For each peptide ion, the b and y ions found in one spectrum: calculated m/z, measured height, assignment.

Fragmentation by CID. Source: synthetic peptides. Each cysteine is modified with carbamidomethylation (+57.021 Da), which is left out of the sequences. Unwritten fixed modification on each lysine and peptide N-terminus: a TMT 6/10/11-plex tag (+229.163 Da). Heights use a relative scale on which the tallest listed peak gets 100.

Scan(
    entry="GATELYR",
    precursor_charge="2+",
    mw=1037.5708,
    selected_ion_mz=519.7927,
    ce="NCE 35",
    ions=[(175.119, 36, "y1+"), (287.192, 6, "b1+"), (290.658, 2, "y4++"), (338.182, 6, "y2+"), (358.229, 9, "b2+"), (376.701, 13, "y6++"), (451.266, 70, "y3+"), (459.276, 11, "b3+"), (580.309, 4, "y4+"), (588.319, 100, "b4+"), (681.357, 5, "y5+"), (701.403, 96, "b5+"), (752.394, 5, "y6+"), (864.466, 55, "b6+")]
)

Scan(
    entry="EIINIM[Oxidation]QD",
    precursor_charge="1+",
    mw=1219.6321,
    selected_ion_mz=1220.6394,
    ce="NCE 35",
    ions=[(359.213, 5, "b1+"), (409.139, 1, "y3+"), (472.297, 18, "b2+"), (585.381, 33, "b3+"), (636.266, 1, "y5+"), (699.424, 58, "b4+"), (749.350, 2, "y6+"), (812.508, 100, "b5+"), (862.434, 3, "y7+"), (959.543, 29, "b6+"), (1087.602, 36, "b7+")]
)

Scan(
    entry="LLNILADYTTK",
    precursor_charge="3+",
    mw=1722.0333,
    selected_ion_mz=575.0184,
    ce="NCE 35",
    ions=[(371.221, 7, "y4++"), (376.276, 100, "y1+"), (428.734, 4, "y5++"), (456.338, 7, "b2+"), (464.253, 7, "y6++"), (477.323, 79, "y2+"), (520.795, 7, "y7++"), (570.381, 7, "b3+"), (634.358, 18, "y9++"), (683.465, 32, "b4+"), (741.434, 14, "y4+"), (796.549, 18, "b5+"), (856.461, 11, "y5+"), (867.586, 14, "b6+"), (927.498, 4, "y6+"), (982.613, 46, "b7+")]
)

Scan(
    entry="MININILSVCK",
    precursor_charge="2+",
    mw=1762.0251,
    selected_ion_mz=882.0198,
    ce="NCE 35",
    ions=[(361.211, 44, "b1+"), (376.276, 45, "y1+"), (474.295, 30, "b2+"), (474.791, 12, "y6++"), (536.306, 76, "y2+"), (588.338, 71, "b3+"), (635.375, 33, "y3+"), (645.376, 2, "y9++"), (701.422, 45, "b4+"), (701.918, 23, "y10++"), (722.407, 71, "y4+"), (815.465, 72, "b5+"), (835.491, 100, "y5+"), (928.549, 61, "b6+"), (948.575, 26, "y6+"), (1041.633, 39, "b7+"), (1062.618, 64, "y7+"), (1128.665, 23, "b8+"), (1175.702, 19, "y8+"), (1227.733, 11, "b9+"), (1289.745, 32, "y9+"), (1387.764, 13, "b10+"), (1402.829, 26, "y10+")]
)

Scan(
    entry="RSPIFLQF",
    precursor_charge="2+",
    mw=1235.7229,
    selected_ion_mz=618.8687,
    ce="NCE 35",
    ions=[(294.145, 2, "y2+"), (342.224, 2, "b4++"), (386.271, 3, "b1+"), (407.229, 3, "y3+"), (415.758, 10, "b5++"), (472.300, 16, "b6++"), (473.303, 3, "b2+"), (536.329, 100, "b7++"), (554.297, 3, "y4+"), (570.356, 3, "b3+"), (667.381, 2, "y5+"), (683.440, 4, "b4+"), (764.434, 2, "y6+"), (830.509, 8, "b5+"), (851.466, 1, "y7+"), (943.593, 13, "b6+"), (1071.651, 2, "b7+")]
)